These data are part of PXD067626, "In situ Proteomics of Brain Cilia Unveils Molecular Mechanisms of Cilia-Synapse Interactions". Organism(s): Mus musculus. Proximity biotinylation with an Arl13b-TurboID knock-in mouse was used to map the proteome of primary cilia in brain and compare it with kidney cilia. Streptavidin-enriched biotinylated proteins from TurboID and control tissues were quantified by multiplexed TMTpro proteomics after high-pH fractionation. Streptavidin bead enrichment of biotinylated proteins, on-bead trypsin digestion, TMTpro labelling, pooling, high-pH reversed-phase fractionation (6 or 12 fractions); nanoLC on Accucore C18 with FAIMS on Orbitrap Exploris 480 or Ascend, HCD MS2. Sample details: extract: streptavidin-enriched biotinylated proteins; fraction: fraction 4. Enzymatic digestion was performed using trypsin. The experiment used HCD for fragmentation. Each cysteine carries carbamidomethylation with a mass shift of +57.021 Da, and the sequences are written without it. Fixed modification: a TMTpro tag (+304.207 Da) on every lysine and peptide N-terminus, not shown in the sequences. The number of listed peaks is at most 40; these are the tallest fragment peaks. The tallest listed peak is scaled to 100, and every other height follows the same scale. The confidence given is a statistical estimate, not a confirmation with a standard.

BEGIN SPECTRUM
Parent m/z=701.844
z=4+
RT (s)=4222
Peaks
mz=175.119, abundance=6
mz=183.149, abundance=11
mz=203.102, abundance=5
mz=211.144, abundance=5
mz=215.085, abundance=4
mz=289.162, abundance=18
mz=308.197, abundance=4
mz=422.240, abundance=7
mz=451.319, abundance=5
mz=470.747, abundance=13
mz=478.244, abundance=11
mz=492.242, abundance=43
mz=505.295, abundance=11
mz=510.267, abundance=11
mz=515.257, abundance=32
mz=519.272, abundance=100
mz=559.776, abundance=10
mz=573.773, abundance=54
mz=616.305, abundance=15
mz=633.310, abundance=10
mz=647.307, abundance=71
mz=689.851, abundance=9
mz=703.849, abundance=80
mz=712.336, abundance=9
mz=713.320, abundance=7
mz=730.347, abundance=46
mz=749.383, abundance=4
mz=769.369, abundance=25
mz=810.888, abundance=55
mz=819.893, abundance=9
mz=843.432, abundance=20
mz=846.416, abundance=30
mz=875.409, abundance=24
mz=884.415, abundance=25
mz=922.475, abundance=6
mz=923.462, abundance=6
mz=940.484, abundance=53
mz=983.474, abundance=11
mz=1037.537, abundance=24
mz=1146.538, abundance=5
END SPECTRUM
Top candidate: AEPEDHYFLMTEPPLNTPENR [firm]
Modified residues: only the fixed ones
Backbone bonds with an ion: 16 of 20
Protein: Actin-related protein 3B (Actr3b, Q641P0)
Protein's organism: Mus musculus
Neutral mass: 2803.347 Da
Residues the ladder does not order: A1-E2, P3-D5, P18-E19
Marked peaks: 175.119 -> y1, 183.149 -> int PL-CO, 211.144 -> int PL, 289.162 -> y2, 308.197 -> int PPL, 422.240 -> int PPLN, 470.747 -> y8++, 492.242 -> b6++, 505.295 -> b2, 510.267 -> y9-H2O++, 515.257 -> y4, 519.272 -> y9++, 573.773 -> b7++, 616.305 -> y5, 647.307 -> b8++, 703.849 -> b9++, 712.336 -> y6-H2O, 713.320 -> y6-NH3, 730.347 -> y6, 769.369 -> b10++, 810.888 -> b11-H2O++, 819.893 -> b11++, 843.432 -> y7, 846.416 -> b5, 875.409 -> b12-H2O++, 884.415 -> b12++, 922.475 -> y8-H2O, 923.462 -> y8-NH3, 940.484 -> y8, 983.474 -> b6, 1037.537 -> y9, 1146.538 -> b7